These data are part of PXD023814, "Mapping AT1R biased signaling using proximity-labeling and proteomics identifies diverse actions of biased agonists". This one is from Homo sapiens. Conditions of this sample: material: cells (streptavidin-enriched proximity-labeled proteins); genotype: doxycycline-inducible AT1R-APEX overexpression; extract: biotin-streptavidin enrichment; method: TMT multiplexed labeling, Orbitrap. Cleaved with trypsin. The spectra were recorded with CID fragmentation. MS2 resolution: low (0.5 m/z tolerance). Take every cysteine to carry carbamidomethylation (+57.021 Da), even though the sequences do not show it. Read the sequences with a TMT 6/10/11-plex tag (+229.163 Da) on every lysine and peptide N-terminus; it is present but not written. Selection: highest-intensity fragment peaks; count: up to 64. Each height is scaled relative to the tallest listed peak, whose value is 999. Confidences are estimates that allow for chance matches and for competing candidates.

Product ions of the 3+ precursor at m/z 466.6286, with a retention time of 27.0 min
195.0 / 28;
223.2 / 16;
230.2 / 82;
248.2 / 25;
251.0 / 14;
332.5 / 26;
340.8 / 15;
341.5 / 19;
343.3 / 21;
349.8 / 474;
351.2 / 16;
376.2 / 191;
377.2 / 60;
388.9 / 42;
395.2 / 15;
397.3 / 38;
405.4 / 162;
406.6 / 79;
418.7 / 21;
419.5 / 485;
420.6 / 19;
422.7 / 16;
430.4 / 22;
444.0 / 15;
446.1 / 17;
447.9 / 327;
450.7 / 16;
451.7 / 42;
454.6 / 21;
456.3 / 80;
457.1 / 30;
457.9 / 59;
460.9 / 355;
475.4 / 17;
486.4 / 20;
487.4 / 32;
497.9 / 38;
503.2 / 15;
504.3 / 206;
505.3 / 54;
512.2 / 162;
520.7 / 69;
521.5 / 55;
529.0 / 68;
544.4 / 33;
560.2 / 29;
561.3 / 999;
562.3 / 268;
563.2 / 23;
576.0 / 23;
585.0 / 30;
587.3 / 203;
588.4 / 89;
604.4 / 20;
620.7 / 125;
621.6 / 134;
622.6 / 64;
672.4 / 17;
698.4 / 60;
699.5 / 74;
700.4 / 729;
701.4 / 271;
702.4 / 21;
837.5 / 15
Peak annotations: [(376.2, "y1"), (504.3, "y2"), (561.3, "y3"), (698.4, "y4"), (349.8, "y4^2"), (343.3, "b1"), (456.3, "b2"), (587.3, "b3"), (700.4, "b4"), (837.5, "b5"), (419.5, "b5^2"), (447.9, "b6^2"), (512.2, "b7^2"), (460.9, "prec-H2O^3"), (377.2, "y1 isotope"), (505.3, "y2 isotope"), (562.3, "y3 isotope"), (588.4, "b3 isotope"), (701.4, "b4 isotope")]
Rank 1: LLMLHGQK (confidence 99%)
Share of listed intensity explained: 74%
Bond coverage: 7 of 7
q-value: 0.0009
Protein match: Periodic tryptophan protein 2 homolog (PWP2, Q15269)
Precursor neutral mass: 1396.864 Da